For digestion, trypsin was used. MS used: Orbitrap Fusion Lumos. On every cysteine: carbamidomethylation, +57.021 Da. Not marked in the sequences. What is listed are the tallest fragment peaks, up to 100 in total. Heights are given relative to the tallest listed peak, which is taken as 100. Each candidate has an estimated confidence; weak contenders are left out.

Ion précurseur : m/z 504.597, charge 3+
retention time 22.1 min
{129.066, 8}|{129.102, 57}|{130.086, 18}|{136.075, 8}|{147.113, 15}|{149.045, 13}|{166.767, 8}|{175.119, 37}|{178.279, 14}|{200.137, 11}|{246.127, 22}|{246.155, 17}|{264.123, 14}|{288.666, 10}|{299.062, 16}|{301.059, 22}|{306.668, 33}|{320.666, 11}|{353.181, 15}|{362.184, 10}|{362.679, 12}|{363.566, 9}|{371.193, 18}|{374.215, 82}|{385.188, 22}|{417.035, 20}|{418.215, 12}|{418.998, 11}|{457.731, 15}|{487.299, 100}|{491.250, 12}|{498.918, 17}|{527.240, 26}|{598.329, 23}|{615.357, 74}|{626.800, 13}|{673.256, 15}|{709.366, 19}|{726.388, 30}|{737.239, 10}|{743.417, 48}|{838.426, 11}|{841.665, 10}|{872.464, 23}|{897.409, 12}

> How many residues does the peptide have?
A total of 12 residues.

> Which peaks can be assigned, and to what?
175.119 is y_1 +R, 246.155 is y_2 +A, 374.215 is y_3 +Q, 487.299 is y_4 +I, 615.357 is y_5 +Q, 743.417 is y_6 +Q, 872.464 is y_7 +E, 527.240 is b_4, 264.123 is b_4^2, 320.666 is b_5^2 +L, 385.188 is b_6^2 +E, 598.329 is y_5-NH3, 726.388 is y_6-NH3, 498.918 is precursor-NH3^3, 353.181 is int LEQ-H2O, 371.193 is int LEQ

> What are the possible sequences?
M(+15.99)KHNLEQQIQAR, probability 99%

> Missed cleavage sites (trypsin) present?
Missed cleavages: 1; C-terminal to K2.